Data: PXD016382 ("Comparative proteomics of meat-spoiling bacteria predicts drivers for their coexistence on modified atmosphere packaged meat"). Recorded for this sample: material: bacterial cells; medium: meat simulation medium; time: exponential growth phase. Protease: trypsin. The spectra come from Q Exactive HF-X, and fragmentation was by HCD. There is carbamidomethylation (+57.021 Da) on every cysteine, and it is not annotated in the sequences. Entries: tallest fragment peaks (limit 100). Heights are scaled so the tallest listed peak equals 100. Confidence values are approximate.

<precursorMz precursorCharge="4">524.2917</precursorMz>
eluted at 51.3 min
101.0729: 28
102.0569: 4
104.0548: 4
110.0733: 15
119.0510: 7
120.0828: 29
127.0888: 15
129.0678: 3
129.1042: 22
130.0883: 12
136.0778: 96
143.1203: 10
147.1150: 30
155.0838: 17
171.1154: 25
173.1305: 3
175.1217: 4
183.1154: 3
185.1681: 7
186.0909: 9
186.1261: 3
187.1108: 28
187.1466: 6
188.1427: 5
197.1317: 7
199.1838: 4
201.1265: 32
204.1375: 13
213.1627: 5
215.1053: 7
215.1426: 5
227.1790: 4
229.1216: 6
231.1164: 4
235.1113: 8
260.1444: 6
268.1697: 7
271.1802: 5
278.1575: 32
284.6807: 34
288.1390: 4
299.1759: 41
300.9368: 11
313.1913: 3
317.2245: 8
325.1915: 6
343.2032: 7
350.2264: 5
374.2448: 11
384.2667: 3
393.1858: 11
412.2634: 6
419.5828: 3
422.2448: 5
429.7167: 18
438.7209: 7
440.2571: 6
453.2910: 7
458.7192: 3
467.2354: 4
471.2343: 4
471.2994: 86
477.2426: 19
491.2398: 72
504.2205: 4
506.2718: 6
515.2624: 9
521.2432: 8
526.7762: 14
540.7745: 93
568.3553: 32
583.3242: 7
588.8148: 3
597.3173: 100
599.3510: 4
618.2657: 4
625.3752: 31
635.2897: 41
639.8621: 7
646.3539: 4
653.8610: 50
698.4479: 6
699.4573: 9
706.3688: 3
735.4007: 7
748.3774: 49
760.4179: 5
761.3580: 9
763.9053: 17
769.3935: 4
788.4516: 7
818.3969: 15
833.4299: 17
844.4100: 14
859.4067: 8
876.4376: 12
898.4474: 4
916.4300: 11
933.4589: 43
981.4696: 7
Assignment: MRQEALDHVLLYGPPGLGK (firm, 99%)
Calculated mass: 2093.1092 Da; Explained intensity: 61%; Bond coverage: 12 of 18; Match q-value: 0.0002; From protein: Holliday junction branch migration complex subunit RuvB (ruvB, A0A1D2KC19); Precursor neutral mass: 2093.138 Da; Order taken from the database: M1-D7
What each peak is: 101.07 = immonium Q, 102.06 = immonium E, 104.05 = immonium M, 110.07 = immonium H, 127.09 = int GP-CO, 129.10 = y1-H2O, 130.09 = y1-NH3, 136.08 = immonium Y, 143.12 = int GL-CO, 147.12 = y1, 155.08 = int GP, 171.12 = int GL, 185.17 = int VL-CO, 186.13 = y2-H2O, 187.11 = y2-NH3, 199.18 = int LL-CO, 201.13 = int LD-CO, 204.14 = y2, 213.16 = int VL, 227.18 = int LL, 229.12 = int LD, 268.17 = int PGL, 284.68 = y6++, 313.19 = y7++, 317.22 = y3, 325.19 = int PGLG, 350.23 = int HVL, 374.24 = y4, 422.24 = int PPGLG, 471.30 = y5, 491.24 = b8++, 540.77 = b9++, 568.36 = y6, 597.32 = b10++, 625.38 = y7, 653.86 = b11++, 763.91 = b13++, 844.41 = b7, 981.47 = b8